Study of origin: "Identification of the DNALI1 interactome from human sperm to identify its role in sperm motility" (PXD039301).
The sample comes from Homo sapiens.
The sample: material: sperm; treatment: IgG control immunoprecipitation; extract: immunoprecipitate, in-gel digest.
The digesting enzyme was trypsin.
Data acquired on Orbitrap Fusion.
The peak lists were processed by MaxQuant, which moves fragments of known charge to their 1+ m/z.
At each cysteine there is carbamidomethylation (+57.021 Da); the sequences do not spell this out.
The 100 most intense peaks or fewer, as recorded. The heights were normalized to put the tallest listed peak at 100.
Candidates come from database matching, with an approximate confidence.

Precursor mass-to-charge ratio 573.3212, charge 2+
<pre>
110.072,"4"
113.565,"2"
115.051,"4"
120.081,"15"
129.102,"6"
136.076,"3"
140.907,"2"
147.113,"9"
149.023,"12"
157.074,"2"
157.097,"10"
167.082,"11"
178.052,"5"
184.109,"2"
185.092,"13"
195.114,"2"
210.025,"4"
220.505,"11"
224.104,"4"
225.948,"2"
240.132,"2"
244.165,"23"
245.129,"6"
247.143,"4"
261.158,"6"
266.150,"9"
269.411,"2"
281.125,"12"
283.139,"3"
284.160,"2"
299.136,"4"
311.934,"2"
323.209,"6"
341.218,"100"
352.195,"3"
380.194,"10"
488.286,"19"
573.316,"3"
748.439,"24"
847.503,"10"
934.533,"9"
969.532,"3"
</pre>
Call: GGPSVFIFPPK
Conf.: low
Other possibilities: GGPSVFLFPPK - low
The sequence fits with Ile and with Leu.
Neutral mass: 1144.628 Da
Marked peaks under the best match:
147.11,y1
244.17,y2
341.22,y3
488.29,y4
748.44,y6
847.50,y7
934.53,y8
115.05,b2
299.14,b4
129.10,y1-H2O
323.21,y3-H2O
281.13,b4-H2O
380.19,b5-H2O
184.11,a3
573.32,parent++
157.10,PS-CO internal
167.08,PS-H2O internal
185.09,PS internal
195.11,PP internal
245.13,FP internal
247.14,VF internal
261.16,FI internal
266.15,PSV-H2O internal
284.16,PSV internal
120.08,F immonium